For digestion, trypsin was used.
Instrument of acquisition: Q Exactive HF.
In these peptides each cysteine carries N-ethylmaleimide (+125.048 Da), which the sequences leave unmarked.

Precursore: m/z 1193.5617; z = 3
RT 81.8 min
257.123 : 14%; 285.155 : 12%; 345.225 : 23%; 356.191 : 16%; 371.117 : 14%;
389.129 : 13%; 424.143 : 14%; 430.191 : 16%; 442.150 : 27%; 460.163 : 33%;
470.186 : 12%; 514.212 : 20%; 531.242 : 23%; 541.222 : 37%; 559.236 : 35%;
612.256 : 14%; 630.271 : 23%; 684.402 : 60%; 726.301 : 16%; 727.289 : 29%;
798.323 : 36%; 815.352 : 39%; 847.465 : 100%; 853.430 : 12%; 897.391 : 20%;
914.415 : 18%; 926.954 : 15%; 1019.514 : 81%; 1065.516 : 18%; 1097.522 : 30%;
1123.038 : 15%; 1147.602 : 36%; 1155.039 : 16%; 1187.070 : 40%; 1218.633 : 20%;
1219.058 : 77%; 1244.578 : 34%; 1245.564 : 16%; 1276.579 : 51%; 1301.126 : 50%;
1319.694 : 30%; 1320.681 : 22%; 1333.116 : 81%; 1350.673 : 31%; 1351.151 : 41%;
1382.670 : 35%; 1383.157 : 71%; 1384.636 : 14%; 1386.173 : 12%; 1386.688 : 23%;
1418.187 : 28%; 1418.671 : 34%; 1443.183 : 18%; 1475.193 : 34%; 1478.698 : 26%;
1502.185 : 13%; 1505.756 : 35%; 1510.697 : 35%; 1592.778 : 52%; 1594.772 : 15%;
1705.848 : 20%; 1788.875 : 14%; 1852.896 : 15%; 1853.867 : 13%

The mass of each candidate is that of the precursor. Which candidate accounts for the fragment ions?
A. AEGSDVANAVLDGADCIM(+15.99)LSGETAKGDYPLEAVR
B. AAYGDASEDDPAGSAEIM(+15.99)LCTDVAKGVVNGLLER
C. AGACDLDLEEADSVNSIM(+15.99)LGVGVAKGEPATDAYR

A, which is AEGSDVANAVLDGADCIM(+15.99)LSGETAKGDYPLEAVR. Ion types: b and y; matched: 27 for A, 0 for B and 0 for C.

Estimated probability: 99%
Fragment assignments:
257.123: internal-ANA
285.155: internal-VAN
345.225: y3
356.191: internal-VANA
389.129: internal-EGSD
442.150: b5-H2O
460.163: b5
531.242: a6
541.222: b6-H2O
559.236: b6
612.256: b7-H2O
630.271: b7
684.402: y6
726.301: b8-H2O
727.289: b8-NH3
798.323: b9-NH3
815.352: b9
847.465: y7
853.430: y16^2+
897.391: b10-NH3
914.415: b10
926.954: y17^2+
1019.514: y9
1097.522: y19^2+
1123.038: y20-CH4SO^2+
1147.602: y10
1155.039: y20^2+
1187.070: y22-CH4SO^2+
1218.633: y11
1219.058: y22^2+
1244.578: y23-CH4SO^2+
1276.579: y23^2+
1301.126: y24-CH4SO^2+
1319.694: y12
1333.116: y24^2+
1382.670: y25^2+
1386.173: y26-CH4SO^2+
1418.187: y26^2+
1475.193: y27^2+
1502.185: y28-NH3^2+
1505.756: y14
1510.697: y28^2+
1592.778: y15
1705.848: y16
1852.896: y17